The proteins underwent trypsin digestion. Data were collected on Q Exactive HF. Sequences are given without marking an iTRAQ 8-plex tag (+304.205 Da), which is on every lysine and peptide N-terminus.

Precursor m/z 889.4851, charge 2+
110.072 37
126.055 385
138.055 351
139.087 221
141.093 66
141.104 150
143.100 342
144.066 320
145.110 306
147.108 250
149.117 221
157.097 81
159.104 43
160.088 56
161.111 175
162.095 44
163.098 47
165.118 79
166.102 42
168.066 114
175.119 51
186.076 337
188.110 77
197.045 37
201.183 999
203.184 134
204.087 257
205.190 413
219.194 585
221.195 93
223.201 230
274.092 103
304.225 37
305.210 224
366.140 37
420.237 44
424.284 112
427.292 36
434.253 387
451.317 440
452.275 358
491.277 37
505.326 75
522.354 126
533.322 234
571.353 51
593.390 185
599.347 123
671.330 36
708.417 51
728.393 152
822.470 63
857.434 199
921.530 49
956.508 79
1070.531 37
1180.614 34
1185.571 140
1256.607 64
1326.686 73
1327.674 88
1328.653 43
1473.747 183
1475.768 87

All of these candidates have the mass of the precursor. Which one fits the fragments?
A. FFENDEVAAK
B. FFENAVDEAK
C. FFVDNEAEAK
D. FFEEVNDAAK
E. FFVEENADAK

Answer: D, FFEEVNDAAK. Matched ions (b and y): 9 for A, 7 for B, 6 for C, 15 for D and 10 for E.

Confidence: firm
Fragment ions: 305.210 is tag ion | 424.284 is a1 | 451.317 is y1 | 452.275 is b1 | 505.326 is y2-NH3 | 522.354 is y2 | 571.353 is a2 | 593.390 is y3 | 599.347 is b2 | 708.417 is y4 | 728.393 is b3 | 822.470 is y5 | 857.434 is b4 | 921.530 is y6 | 956.508 is b5 | 1070.531 is b6 | 1185.571 is b7 | 1256.607 is b8 | 1326.686 is y9